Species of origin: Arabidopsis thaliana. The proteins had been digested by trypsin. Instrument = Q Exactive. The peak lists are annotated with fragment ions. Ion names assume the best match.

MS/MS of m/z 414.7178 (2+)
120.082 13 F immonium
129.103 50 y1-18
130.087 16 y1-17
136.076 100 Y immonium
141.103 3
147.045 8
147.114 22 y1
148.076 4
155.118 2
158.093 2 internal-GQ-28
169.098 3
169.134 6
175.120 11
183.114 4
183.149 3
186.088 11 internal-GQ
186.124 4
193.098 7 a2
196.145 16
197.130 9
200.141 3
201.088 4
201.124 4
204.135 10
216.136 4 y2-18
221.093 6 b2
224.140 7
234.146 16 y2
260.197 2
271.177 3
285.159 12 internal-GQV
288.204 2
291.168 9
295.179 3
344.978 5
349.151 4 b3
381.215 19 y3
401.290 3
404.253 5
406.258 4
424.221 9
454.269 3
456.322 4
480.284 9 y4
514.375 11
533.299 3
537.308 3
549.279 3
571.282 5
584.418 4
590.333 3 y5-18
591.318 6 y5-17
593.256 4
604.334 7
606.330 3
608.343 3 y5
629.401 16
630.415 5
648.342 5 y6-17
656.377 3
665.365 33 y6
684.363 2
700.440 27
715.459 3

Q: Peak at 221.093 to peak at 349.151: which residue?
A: Taking the difference yields 128.058, in agreement with glutamine (Q), residue mass 128.059.

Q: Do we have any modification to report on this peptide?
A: No modification to report.

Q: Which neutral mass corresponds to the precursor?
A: Evaluating 2 × (m/z − 1.00728) gives 827.421 Da.

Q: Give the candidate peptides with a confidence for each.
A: YGQVFSK [secure, 99%]